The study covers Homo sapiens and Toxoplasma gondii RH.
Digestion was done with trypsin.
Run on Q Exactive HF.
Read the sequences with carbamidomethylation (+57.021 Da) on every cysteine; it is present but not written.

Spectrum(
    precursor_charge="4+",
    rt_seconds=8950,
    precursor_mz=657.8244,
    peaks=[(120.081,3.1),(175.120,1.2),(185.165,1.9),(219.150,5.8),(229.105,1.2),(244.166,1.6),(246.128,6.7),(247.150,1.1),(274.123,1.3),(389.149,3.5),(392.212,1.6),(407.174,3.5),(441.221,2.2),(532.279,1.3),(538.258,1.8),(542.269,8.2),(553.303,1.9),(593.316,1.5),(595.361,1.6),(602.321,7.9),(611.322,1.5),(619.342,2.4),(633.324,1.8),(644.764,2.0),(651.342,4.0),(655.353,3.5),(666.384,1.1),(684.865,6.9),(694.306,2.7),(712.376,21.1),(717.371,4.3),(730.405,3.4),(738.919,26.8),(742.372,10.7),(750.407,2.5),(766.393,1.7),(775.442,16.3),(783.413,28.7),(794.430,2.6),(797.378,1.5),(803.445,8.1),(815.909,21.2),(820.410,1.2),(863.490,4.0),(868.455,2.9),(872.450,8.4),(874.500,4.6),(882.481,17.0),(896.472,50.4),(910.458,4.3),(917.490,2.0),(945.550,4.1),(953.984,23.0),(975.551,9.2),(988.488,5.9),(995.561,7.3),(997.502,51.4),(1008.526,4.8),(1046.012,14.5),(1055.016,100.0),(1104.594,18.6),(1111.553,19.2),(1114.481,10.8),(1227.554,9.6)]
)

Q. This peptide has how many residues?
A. Length: 23 residues.

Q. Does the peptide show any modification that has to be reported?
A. No, none.

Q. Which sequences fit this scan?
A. FVCLDSDGEEPREVIVAGITHER, very high, 99%

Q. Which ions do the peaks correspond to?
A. 120.081: imm(F) | 175.120: y1 | 219.150: a2 | 246.128: int. CL-CO | 274.123: int. CL | 389.149: int. CLD | 392.212: y7^2+ | 407.174: b3 | 441.221: y3 | 542.269: y4 | 595.361: int. PREVI | 655.353: y5 | 694.306: b12-H2O^2+ | 712.376: y6 | 730.405: y13-NH3^2+ | 738.919: y13^2+ | 766.393: y7-NH3 | 783.413: y7 | 794.430: y14-H2O^2+ | 803.445: y14^2+ | 882.481: y8 | 896.472: y16^2+ | 953.984: y17^2+ | 988.488: y18-H2O^2+ | 995.561: y9 | 997.502: y18^2+ | 1046.012: y19-H2O^2+ | 1055.016: y19^2+ | 1111.553: y20^2+

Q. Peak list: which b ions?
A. b3.

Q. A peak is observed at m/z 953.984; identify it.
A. The annotation at m/z 953.984 is y17^2+, which stands for the last 17 residues (DGEEPREVIVAGITHER), charge 2+.

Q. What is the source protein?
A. E1 ubiquitin-activating enzyme (TGVEG_290290, V4ZP46, Toxoplasma gondii), residues 175 to 197 (not unique: other genes encoding it, 1).

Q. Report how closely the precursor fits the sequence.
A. Calculated m/z 657.8235 implies an error of +1.3 ppm.